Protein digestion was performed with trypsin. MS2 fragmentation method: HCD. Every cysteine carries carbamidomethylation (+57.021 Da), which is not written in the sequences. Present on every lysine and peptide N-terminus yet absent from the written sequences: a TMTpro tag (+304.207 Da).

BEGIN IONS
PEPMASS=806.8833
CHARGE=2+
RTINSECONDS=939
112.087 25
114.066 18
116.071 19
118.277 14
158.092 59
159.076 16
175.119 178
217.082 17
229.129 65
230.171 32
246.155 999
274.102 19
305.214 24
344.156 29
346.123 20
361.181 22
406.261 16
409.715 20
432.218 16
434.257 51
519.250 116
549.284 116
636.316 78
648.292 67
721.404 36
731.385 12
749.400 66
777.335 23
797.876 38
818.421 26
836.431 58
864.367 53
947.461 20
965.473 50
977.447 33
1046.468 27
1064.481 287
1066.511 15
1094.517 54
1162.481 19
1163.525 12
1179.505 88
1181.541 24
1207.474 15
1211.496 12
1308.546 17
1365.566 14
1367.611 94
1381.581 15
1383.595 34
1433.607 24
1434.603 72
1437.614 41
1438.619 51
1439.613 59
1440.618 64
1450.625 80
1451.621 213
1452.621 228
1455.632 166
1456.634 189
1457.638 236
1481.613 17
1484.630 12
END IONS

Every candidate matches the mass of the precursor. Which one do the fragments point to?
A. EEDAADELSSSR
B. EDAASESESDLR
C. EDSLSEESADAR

Selected: C, EDSLSEESADAR. Matching b and y ions: 4 for A, 5 for B and 20 for C.

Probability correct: 99%
Fragment matches:
| m/z | ion |
|---|---|
| 112.087 | imm. R-NH3 |
| 158.092 | y(1)-NH3 |
| 159.076 | internal-SA |
| 175.119 | y(1) |
| 217.082 | internal-SE |
| 229.129 | y(2)-NH3 |
| 246.155 | y(2) |
| 274.102 | internal-SAD |
| 305.214 | tag ion |
| 344.156 | y(3)-NH3 |
| 346.123 | internal-SEE |
| 361.181 | y(3) |
| 406.261 | a(1) |
| 432.218 | y(4) |
| 434.257 | b(1) |
| 519.250 | y(5) |
| 549.284 | b(2) |
| 636.316 | b(3) |
| 648.292 | y(6) |
| 721.404 | a(4) |
| 731.385 | b(4)-H2O |
| 749.400 | b(4) |
| 777.335 | y(7) |
| 797.876 | prec-H2O(2+) |
| 818.421 | b(5)-H2O |
| 836.431 | b(5) |
| 864.367 | y(8) |
| 947.461 | b(6)-H2O |
| 965.473 | b(6) |
| 977.447 | y(9) |
| 1046.468 | y(10)-H2O |
| 1064.481 | y(10) |
| 1094.517 | b(7) |
| 1162.481 | y(11)-NH3 |
| 1163.525 | b(8)-H2O |
| 1179.505 | y(11) |
| 1181.541 | b(8) |
| 1367.611 | b(10) |